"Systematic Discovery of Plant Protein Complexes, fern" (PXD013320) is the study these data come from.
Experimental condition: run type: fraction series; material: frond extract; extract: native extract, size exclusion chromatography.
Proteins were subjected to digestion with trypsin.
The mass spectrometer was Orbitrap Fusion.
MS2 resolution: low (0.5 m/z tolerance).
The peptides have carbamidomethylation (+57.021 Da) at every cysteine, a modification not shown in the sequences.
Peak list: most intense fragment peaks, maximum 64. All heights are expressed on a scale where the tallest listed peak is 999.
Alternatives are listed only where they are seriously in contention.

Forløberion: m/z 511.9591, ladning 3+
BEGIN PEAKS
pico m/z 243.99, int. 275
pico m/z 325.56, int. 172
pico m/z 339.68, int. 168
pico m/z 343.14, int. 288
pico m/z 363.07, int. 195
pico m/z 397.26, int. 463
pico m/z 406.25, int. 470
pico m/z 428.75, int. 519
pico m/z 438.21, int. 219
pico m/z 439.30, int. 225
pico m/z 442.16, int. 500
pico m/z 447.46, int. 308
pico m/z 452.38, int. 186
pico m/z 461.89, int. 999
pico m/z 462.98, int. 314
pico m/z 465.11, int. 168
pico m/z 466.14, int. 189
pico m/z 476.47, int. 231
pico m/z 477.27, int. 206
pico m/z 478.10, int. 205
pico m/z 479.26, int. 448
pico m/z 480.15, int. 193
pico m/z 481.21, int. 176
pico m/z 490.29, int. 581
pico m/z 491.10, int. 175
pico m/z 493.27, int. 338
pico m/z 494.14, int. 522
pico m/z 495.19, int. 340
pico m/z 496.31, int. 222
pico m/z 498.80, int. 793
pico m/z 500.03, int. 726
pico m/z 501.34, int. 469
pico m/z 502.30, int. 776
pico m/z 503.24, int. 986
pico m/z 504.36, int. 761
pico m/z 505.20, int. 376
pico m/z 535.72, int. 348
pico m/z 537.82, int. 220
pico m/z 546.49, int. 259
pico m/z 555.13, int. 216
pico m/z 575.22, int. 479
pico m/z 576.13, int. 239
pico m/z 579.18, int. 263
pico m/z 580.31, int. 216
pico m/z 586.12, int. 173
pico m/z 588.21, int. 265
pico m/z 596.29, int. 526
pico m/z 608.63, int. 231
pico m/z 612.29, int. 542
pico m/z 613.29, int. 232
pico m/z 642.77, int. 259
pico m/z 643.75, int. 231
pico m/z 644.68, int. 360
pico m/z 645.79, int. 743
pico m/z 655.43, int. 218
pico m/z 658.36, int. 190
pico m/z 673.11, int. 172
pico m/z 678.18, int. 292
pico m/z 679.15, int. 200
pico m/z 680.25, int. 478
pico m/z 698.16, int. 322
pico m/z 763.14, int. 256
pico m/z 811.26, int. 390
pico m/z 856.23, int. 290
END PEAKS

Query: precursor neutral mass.
1532.855 Da, where the mass equals 3 times (m/z − 1.00728).

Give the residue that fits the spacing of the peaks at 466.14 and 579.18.
A gap of 113.04 fits leucine or isoleucine (L/I), residue mass 113.08.

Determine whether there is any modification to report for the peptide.
No modifications to list.

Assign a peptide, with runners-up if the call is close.
LGHTGIVDEGLVVPK
Chance of being right: 99%

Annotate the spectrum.
- y2 +PK, 243.99
- y3 +V, 343.14
- y4 +V, 442.16
- y6 +GL, 612.29
- y8 2+ +DE, 428.75
- b5, 466.14
- b6 +I, 579.18
- b7 2+ +V, 339.68
- b8 2+ +D, 397.26
- b9 2+ +E, 461.89
- b10 2+ +G, 490.29
- b12 2+ +LV, 596.29
- b13 2+ +V, 645.79
- y6 iso1, 613.29

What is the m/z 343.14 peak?
m/z 343.14 is due to y3, that is, the last 3 residues (VPK), charge 1+.